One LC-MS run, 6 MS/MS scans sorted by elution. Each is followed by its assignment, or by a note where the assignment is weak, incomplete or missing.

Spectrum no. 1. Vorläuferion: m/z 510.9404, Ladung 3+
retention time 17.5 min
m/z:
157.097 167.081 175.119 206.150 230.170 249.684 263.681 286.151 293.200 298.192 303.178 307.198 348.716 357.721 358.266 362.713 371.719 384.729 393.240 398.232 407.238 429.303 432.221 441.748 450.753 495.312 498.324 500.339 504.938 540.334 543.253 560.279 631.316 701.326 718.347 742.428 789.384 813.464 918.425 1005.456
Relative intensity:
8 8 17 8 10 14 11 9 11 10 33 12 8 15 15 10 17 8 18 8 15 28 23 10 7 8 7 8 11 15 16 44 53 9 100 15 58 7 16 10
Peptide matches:
- (tmt)-KAPSEASAQEQR, probability 95%
Molecular formula: C60[13C]4H108N19[15N]O23
Mass error: -0.5 ppm
Source protein: rRNA methyltransferase 3, mitochondrial (MRM3, Q9HC36)
Measured neutral mass: 1529.799 Da
Peak annotations: 718.347 is y6; 789.384 is y7; 631.316 is y5; 560.279 is y4; 303.178 is y2; 429.303 is b2; 432.221 is y3; 175.119 is y1; 371.719 is b5++; 543.253 is y4-NH3; 918.425 is y8; 358.266 is b1; 407.238 is b6++; 742.428 is b5; 307.198 is b4++; 504.938 is parent-H2O+++; 263.681 is b3++; 298.192 is b4-H2O++; 362.713 is b5-H2O++; 230.170 is whole tag; 1005.456 is y9; 441.748 is b7-H2O++; 286.151 is y2-NH3; 701.326 is y6-NH3; 398.232 is b6-H2O++; 206.150 is b2-H2O++; 813.464 is b6; 450.753 is b7++

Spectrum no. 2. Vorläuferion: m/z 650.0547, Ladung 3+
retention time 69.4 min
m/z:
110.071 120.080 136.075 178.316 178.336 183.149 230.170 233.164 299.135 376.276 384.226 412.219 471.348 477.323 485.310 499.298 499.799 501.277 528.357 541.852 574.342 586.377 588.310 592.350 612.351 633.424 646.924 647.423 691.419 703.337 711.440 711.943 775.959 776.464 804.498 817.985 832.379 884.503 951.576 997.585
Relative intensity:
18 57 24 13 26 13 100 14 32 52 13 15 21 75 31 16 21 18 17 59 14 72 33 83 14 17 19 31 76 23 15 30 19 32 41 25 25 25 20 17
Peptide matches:
- DLK(tmt)PSNIFLVDTK(tmt), probability 99%
Molecular formula: C84[13C]8H152N18[15N]2O25
Mass error: -1.2 ppm
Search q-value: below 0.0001
Source protein: Interferon-induced, double-stranded RNA-activated protein kinase (EIF2AK2, P19525)
Measured neutral mass: 1947.142 Da
Peak annotations: 230.170 is whole tag; 592.350 is y3; 691.419 is y4; 477.323 is y2; 586.377 is b3; 120.080 is immonium F; 376.276 is y1; 804.498 is y5; 299.135 is internal-PSN; 884.503 is b6; 471.348 is internal-LK(tmt); 951.576 is y6; 997.585 is b7; 499.298 is b7++; 412.219 is internal-PSNI; 574.342 is y3-H2O

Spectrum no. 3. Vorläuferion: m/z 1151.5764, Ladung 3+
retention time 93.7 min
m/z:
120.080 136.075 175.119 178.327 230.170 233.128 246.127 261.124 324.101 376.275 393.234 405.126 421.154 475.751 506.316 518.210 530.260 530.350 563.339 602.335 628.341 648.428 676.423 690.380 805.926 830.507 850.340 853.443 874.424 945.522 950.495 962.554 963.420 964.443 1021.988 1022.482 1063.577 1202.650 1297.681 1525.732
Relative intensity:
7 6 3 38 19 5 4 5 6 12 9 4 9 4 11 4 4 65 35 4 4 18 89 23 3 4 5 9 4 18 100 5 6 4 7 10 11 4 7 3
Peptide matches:
- YLGIPGDK(tmt)EYC(cam)ISSDDLFSLPYC(cam)PGK(tmt), probability 90%
Molecular formula: C151[13C]8H240N32[15N]2O47S2
Mass error: -0.3 ppm
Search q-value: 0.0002
Source protein: Thioredoxin reductase 1, cytoplasmic (TXNRD1, Q16881)
Measured neutral mass: 3451.707 Da
Peak annotations: 950.495 is y6; 530.350 is y3; 690.380 is y4; 230.170 is whole tag; 376.275 is y1; 1063.577 is y7; 1022.482 is b16++ 13C; 853.443 is y5; 421.154 is internal-PYC(cam); 120.080 is immonium F; 1297.681 is y9; 1021.988 is b16++; 136.075 is immonium Y; 324.101 is internal-YC(cam); 261.124 is internal-PY; 233.128 is internal-PY-CO; 475.751 is y6++; 602.335 is internal-DK(tmt)E; 405.126 is internal-SSDD; 1202.650 is b9; 518.210 is internal-PYC(cam)P

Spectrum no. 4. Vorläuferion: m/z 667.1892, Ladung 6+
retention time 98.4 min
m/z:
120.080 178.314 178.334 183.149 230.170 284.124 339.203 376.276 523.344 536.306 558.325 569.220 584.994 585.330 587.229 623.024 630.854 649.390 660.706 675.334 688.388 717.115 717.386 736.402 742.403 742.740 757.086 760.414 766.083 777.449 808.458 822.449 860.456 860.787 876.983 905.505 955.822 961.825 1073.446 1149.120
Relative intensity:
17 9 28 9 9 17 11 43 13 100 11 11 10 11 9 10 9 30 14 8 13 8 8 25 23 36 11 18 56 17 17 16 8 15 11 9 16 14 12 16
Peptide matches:
- (tmt)-MAQDLK(tmt)DIIEHLNTSGAPADTSDPLQQIC(cam)K(tmt) isolated at M+1, probability 85%
Molecular formula: C163[13C]12H289N42[15N]3O56S2
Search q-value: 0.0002
Source protein: Nuclear pore glycoprotein p62 (NUP62, P37198)
Measured neutral mass: 3997.092 Da (M+1 peak)
Peak annotations: 536.306 is y2; 766.083 is b17+++; 376.276 is y1; 742.740 is b16+++ 13C; 649.390 is y3; 742.403 is b16+++; 760.414 is y4-NH3; 777.449 is y4; 284.124 is internal-PAD; 808.458 is b10++; 860.787 is b20+++ 13C; 660.706 is b13+++; 558.325 is y7++; 585.330 is b11+++ 13C; 339.203 is internal-PLQ; 876.983 is b11++; 584.994 is b11+++; 630.854 is b7++; 230.170 is whole tag; 905.505 is y5; 587.229 is internal-PADTSD; 675.334 is b4; 860.456 is b20+++

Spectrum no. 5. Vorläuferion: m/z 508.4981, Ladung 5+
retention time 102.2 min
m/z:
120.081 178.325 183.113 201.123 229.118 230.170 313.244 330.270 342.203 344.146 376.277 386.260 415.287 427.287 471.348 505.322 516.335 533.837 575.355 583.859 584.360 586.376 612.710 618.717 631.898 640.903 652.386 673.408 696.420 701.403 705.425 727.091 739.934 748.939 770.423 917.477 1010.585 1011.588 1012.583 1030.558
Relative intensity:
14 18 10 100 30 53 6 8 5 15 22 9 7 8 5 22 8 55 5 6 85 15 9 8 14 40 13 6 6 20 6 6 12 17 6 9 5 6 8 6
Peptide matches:
- DLLDDLK(tmt)SELTGK(tmt)FEK(tmt), probability 99%
Molecular formula: C106[13C]12H195N22[15N]3O35
Mass error: -0.8 ppm
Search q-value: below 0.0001
Source protein: Annexin A5 (ANXA5, P08758)
Measured neutral mass: 2537.454 Da
Peak annotations: 201.123 is a2; 584.360 is y6++; 533.837 is y5++; 230.170 is whole tag; 640.903 is y7++; 229.118 is b2; 505.322 is y2; 376.277 is y1; 701.403 is internal-DDLK(tmt); 748.939 is y9++; 344.146 is internal-LDD; 586.376 is internal-DLK(tmt); 120.081 is immonium F; 631.898 is y7-H2O++; 652.386 is y3; 739.934 is y9-H2O++; 516.335 is internal-TGK(tmt); 618.717 is y10+++; 415.287 is internal-GK(tmt); 696.420 is y8-H2O++; 673.408 is internal-DLK(tmt)S; 705.425 is y8++; 471.348 is internal-LK(tmt); 575.355 is y6-H2O++; 342.203 is b3

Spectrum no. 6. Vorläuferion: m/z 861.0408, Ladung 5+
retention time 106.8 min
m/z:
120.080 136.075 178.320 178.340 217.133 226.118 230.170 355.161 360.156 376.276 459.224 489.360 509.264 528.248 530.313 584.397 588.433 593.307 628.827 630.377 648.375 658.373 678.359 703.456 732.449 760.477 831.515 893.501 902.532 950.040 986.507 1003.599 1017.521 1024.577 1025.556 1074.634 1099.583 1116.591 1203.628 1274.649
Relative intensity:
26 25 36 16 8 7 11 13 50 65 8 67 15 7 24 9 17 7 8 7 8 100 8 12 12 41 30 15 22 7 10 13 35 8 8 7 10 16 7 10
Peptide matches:
- (tmt)-ATQQPFDVSAFN(deam)ASYSDSGLFGIYTISQATAAGDVIK(tmt) isolated at M+1, probability 65%
- (tmt)-ATQQPFDVSAFNASYSDSGLFGIYTISQATAAGDVIK(tmt) isolated at M+2, probability 15%
- (tmt)-ATQQPFDVSAFNASYSDSGLFGIYTISQ(deam)ATAAGDVIK(tmt) isolated at M+1, probability 10%
Deamidation and a 13C precursor both add about 1 Da.
Source protein: Cytochrome b-c1 complex subunit 2, mitochondrial (UQCRC2, P22695)
Measured neutral mass: 4300.168 Da (M+1 peak)
Peak annotations (first sequence): 658.373 is b4; 489.360 is y2; 376.276 is y1; 360.156 is internal-PFD; 760.477 is y5; 1017.521 is b7; 831.515 is y6; 120.080 is immonium F; 136.075 is immonium Y; 530.313 is b3; 588.433 is y3; 1116.591 is b8; 1003.599 is y8; 703.456 is y4; 230.170 is whole tag; 1274.649 is b10; 459.224 is internal-PFDV; 226.118 is internal-QP; 1203.628 is b9; 630.377 is a4; 1074.634 is y9

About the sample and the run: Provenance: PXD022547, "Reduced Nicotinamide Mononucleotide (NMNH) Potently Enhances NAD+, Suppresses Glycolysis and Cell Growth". Source organism: Homo sapiens. Experimental condition: material: cultured cells. Proteolytic enzyme: trypsin. The instrument in this experiment was Orbitrap Fusion Lumos; ions were fragmented by HCD.